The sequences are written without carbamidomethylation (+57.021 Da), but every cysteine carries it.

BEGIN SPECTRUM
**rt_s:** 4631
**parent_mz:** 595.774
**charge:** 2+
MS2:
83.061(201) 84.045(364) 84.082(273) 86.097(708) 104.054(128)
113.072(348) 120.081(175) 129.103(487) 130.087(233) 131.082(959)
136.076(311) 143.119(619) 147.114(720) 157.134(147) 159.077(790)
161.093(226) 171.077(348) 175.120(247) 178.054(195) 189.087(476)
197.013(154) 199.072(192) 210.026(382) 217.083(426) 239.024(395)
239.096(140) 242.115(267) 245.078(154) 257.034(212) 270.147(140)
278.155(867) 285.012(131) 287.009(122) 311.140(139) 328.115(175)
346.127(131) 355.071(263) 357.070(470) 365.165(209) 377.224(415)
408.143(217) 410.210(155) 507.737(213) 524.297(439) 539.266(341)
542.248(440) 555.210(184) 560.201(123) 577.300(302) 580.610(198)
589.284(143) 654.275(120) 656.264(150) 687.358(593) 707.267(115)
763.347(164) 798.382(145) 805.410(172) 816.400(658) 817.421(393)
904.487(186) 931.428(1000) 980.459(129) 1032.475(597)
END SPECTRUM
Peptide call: ASTDEYFVMK
Match probability: 99%
Modified residues: none | Matched intensity: 61% | Bond coverage: 8 of 9 | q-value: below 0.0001 | Order not shown by the fragments: A1-S2
Identified fragments: 147.11 [y(1) +K], 278.16 [y(2) +M], 377.22 [y(3) +V], 524.30 [y(4) +F], 687.36 [y(5) +Y], 816.40 [y(6) +E], 931.43 [y(7) +D], 1032.48 [y(8) +T], 159.08 [b(2) +AS], 129.10 [y(1)-H2O], 130.09 [y(1)-NH3], 798.38 [y(6)-H2O], 507.74 [y(8)-H2O(2+)], 242.12 [b(3)-H2O], 131.08 [a(2)], 161.09 [internal ST-CO], 171.08 [internal ST-H2O], 189.09 [internal ST], 199.07 [internal TD-H2O], 217.08 [internal TD], 245.08 [internal DE], 311.14 [internal YF], 328.12 [internal TDE-H2O], 346.13 [internal TDE], 408.14 [internal DEY], 410.21 [internal YFV], 555.21 [internal DEYF], 84.05 [imm(E-H2O)], 84.08 [imm(K-NH3)], 104.05 [imm(M)], 120.08 [imm(F)], 136.08 [imm(Y)]

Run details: The digest was prepared with trypsin. Spectrometer: Q Exactive.